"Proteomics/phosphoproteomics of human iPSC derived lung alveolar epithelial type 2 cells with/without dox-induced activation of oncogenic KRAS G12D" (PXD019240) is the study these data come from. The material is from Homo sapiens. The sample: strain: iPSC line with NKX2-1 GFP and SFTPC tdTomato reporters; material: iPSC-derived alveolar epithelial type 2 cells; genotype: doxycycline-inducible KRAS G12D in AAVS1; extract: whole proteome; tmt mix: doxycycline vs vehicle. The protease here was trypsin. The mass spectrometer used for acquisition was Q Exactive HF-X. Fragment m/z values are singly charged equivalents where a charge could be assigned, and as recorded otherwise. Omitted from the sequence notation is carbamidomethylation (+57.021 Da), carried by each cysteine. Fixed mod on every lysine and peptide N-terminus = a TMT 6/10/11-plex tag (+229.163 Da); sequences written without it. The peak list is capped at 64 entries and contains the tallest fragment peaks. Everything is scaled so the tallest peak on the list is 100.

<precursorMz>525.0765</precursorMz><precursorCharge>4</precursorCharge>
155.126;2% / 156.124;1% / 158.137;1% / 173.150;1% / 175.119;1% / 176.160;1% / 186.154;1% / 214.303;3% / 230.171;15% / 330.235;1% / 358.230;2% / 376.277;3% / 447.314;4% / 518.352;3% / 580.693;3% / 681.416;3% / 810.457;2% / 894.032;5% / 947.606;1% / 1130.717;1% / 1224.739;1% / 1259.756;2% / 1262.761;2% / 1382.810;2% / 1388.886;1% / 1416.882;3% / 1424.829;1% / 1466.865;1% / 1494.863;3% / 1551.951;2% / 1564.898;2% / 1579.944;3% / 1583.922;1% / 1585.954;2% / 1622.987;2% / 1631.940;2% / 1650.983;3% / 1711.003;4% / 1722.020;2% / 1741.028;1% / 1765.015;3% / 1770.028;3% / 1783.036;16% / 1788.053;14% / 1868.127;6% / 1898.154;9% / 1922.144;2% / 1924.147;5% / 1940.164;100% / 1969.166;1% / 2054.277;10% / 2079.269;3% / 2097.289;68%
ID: QKGTGKEYAAK - fairly confident
Formula: C83[13C]16H165N19[15N]4O25
Calculated monoisotopic mass: 2096.2765 Da
Precursor error: +0.2 ppm
Matched intensity: 37%
Backbone bonds with an ion: 8 of 10
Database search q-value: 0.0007
Order not shown by the fragments: G3-T4, G5-K6
Matched peaks: cleaved tag (230.17); a1 (330.24); b1 (358.23); y1 (376.28); y2 (447.31); y3 (518.35); y10^3+ (580.69); y4 (681.42); y5 (810.46); y7 (1224.74); y9 (1382.81); a7 (1388.89); b7 (1416.88); a8 (1551.95); b8 (1579.94); a9 (1622.99); b9 (1650.98); b10 (1722.02); prec (2097.29)